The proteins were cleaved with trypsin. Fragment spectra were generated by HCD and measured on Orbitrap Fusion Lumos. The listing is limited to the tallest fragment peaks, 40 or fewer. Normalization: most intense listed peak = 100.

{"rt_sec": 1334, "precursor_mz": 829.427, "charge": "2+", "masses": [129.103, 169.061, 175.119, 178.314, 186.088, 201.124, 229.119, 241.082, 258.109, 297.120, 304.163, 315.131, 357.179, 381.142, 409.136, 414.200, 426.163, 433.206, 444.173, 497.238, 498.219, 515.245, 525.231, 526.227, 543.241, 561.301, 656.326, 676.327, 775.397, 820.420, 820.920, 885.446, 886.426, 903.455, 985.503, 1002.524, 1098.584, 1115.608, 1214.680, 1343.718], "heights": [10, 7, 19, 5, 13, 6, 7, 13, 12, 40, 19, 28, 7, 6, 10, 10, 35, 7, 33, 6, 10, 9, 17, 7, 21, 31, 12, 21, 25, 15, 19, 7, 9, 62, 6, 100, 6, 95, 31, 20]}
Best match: EGQEVIVQVDKEER
Estimated confidence: 0.99
Matched intensity: 92%
Bonds covered: 11 of 13
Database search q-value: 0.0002
Ion assignments: 175.119 y1, 304.163 y2, 433.206 y3, 561.301 y4, 676.327 y5, 775.397 y6, 903.455 y7, 1002.524 y8, 1115.608 y9, 1214.680 y10, 1343.718 y11, 315.131 b3, 444.173 b4, 543.241 b5, 656.326 b6, 885.446 y7-H2O, 886.426 y7-NH3, 985.503 y8-NH3, 1098.584 y9-NH3, 169.061 b2-H2O, 297.120 b3-H2O, 426.163 b4-H2O, 525.231 b5-H2O, 515.245 a5, 820.420 precursor-H2O²⁺, 186.088 internal GQ, 201.124 internal EV-CO, 229.119 internal EV, 258.109 internal QE, 357.179 internal QEV, 414.200 internal GQEV, 820.920 precursor-H2O²⁺ 13C